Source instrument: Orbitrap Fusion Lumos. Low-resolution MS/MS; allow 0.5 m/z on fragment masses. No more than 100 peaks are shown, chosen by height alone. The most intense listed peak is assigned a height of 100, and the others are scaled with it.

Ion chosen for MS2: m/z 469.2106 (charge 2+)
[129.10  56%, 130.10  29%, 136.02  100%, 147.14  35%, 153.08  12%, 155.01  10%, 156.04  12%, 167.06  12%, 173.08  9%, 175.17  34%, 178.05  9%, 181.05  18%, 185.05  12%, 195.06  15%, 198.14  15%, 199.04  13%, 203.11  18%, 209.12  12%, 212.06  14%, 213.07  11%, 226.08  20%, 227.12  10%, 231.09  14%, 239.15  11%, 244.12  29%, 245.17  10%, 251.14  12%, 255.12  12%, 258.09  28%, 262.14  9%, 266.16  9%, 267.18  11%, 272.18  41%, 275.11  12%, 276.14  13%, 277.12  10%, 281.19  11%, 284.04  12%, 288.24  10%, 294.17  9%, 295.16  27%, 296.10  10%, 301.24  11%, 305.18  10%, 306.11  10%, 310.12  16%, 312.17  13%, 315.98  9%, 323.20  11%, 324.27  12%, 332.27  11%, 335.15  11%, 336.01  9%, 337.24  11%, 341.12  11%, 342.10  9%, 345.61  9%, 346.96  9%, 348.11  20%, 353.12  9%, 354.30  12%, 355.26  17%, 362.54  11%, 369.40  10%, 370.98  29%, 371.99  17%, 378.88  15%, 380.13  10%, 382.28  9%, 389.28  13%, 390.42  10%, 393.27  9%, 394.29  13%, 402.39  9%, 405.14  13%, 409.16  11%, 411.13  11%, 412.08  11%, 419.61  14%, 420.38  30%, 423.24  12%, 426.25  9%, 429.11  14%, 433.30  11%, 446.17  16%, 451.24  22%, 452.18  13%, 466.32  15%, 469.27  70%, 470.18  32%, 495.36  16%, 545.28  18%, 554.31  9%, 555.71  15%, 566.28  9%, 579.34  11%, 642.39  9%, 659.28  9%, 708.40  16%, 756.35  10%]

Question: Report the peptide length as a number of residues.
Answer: Length: 8 residues.

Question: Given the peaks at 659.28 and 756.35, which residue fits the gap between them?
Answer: Observed 97.07, residue mass 97.05, matched to proline (P).

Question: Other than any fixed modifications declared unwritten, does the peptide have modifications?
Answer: Yes, this peptide has phosphorylation on T1.

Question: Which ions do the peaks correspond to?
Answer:
m/z 147.14: y1
m/z 275.11: y2
m/z 389.28: y3
m/z 446.17: y4
m/z 545.28: y5
m/z 659.28: y6
m/z 756.35: y7
m/z 129.10: y1-H2O
m/z 181.05: b2-H3PO4
m/z 295.16: b3-H3PO4
m/z 394.29: b4-H3PO4
m/z 451.24: b5-H3PO4
m/z 251.14: a2
m/z 420.38: precursor-H3PO4++

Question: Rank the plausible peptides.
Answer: T[Phospho]PNVGNQK [0.99]

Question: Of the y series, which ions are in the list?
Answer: y1, y2, y3, y4, y5, y6 and y7.